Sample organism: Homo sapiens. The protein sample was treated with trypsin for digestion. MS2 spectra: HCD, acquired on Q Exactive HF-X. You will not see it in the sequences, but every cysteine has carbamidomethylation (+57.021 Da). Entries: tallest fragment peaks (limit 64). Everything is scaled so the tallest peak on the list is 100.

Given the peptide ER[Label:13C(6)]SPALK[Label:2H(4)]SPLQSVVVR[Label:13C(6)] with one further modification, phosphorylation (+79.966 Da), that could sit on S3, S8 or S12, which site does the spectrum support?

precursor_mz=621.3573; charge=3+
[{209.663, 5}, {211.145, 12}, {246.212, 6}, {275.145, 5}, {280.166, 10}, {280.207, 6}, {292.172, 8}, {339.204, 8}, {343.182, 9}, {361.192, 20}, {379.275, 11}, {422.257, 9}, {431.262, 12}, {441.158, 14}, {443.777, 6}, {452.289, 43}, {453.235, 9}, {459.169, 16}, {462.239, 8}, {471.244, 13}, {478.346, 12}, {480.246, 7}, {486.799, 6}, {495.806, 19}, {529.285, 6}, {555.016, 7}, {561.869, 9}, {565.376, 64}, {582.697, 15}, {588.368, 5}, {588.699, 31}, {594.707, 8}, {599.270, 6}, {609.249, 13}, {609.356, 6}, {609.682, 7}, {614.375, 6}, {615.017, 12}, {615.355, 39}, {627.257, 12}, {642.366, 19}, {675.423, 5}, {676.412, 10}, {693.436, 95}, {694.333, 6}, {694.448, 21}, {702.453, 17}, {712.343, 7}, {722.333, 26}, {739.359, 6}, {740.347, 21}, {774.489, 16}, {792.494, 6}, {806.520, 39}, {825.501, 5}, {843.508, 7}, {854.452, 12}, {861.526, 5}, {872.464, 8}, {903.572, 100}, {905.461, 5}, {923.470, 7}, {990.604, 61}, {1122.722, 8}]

y_9^2 at 495.806, b_6 at 740.347 and y_9 at 990.604: consistent with S3, not with S8. y_5 at 565.376, y_8 at 903.572 and y_9 at 990.604 can be explained by S3 but not by S12. With the modification at S3, the peptide reads ER[Label:13C(6)]S[Phospho]PALK[Label:2H(4)]SPLQSVVVR[Label:13C(6)].

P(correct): 0.99
Ions assigned:
ion	m/z
internal PL	211.145
internal LK[Label:2H(4)]	246.212
b_2-NH3	275.145
y_2	280.207
b_2	292.172
internal PLQ	339.204
b_3-H3PO4	361.192
y_3	379.275
b_8-H3PO4^2	431.262
b_3-H2O	441.158
y_8-NH3^2	443.777
y_8^2	452.289
b_3	459.169
b_8-H2O^2	471.244
y_4	478.346
y_9-H2O^2	486.799
y_9^2	495.806
b_5-H3PO4	529.285
y_10^2	561.869
y_5	565.376
precursor-H3PO4^3	588.699
b_5-H2O	609.249
precursor-H2O^3	615.355
b_5	627.257
b_6-H3PO4	642.366
y_6-H2O	675.423
y_6-NH3	676.412
y_6	693.436
y_13^2	702.453
b_6-H2O	722.333
b_6	740.347
b_7-H3PO4	774.489
y_7	806.520
b_7-H2O	854.452
b_8-H3PO4	861.526
b_7	872.464
y_8	903.572
y_9	990.604
y_10	1122.722